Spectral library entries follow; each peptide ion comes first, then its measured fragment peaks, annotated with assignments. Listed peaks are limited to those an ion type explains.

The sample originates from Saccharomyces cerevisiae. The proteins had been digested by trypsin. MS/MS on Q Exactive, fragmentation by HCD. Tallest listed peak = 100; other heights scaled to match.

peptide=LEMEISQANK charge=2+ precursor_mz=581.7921
84.081 : 4 K-NH3 immonium
86.097 : 90 L/I immonium
102.055 : 12 E immonium
104.053 : 19 M immonium
129.102 : 15 y1-H2O+
147.113 : 9 y1+
215.139 : 100 a2+
233.095 : 13 internal EM-CO
243.081 : 3 internal EM-H2O
243.133 : 97 b2+
261.090 : 24 internal EM
261.155 : 11 y2+
332.192 : 14 y3+
374.173 : 10 b3+
390.131 : 3 internal EME
443.225 : 4 y4-NH3+
460.250 : 4 y4+
503.216 : 4 b4+
547.283 : 41 y5+
660.366 : 36 y6+
789.408 : 27 y7+
920.449 : 56 y8+
Reliability: 99%

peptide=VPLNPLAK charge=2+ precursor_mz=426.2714
70.066 : 42 P immonium
72.081 : 100 V immonium
84.081 : 23 K-NH3 immonium
86.097 : 65 L/I immonium
129.102 : 19 y1-H2O+
130.086 : 9 y1-NH3+
147.113 : 16 y1+
169.132 : 10 a2+
183.148 : 16 internal PL-CO
197.128 : 4 b2+
211.144 : 7 internal PL
218.150 : 6 y2+
325.185 : 13 internal PLN
376.735 : 78 y7++
428.285 : 24 y4+
542.330 : 8 y5+
655.413 : 19 y6+
752.461 : 6 y7+
Reliability: 99%